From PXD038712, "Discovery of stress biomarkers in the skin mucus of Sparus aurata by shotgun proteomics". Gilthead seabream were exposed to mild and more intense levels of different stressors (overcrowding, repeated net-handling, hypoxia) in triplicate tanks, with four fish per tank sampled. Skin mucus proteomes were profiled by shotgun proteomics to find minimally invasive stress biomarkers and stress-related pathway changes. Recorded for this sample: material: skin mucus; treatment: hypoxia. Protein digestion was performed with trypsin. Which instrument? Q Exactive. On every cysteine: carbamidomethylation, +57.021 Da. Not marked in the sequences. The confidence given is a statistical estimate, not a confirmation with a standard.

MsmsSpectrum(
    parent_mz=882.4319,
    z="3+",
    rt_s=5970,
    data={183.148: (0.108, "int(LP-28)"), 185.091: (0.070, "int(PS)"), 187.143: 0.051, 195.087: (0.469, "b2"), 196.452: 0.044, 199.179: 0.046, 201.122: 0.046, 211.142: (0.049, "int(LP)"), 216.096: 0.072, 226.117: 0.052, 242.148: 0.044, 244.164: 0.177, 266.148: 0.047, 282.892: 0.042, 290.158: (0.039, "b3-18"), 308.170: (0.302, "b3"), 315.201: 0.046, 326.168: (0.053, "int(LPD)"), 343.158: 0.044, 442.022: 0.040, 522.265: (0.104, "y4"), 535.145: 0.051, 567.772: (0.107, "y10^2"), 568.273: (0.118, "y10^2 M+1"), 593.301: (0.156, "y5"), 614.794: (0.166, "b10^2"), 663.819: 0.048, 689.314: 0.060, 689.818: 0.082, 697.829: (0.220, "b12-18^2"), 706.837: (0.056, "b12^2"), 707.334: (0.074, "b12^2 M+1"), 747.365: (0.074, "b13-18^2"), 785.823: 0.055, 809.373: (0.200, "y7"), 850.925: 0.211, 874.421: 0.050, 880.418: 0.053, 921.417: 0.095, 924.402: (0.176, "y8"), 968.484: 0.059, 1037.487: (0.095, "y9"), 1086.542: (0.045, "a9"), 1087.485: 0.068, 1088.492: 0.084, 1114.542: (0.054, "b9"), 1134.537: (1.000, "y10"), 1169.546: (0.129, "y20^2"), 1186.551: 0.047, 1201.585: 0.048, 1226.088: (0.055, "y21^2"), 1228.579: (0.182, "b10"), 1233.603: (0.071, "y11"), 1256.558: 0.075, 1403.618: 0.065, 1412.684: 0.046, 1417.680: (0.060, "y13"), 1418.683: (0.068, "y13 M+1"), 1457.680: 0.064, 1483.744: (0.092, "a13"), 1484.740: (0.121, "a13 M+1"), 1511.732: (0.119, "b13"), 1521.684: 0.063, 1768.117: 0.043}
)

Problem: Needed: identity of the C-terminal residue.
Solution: R, arginine.

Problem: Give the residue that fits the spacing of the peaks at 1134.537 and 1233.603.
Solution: That is a gap of 99.066, so it matches valine (V) (residue mass 99.068).

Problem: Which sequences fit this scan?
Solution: GHLPDRYQFNPSVPLDSEAPSYR (99%)

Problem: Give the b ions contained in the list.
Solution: b2, b3, b9, b10, b12 and b13.

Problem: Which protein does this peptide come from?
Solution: Interferon-induced protein 44-like (LOC115591089, A0A671V4W5), residues 390 to 412.

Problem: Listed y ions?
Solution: y4, y5, y7, y8, y9, y10, y11, y13, y20 and y21.

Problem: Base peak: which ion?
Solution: At m/z 1134.537: y10, corresponding to the last 10 residues (PLDSEAPSYR), charge 1+.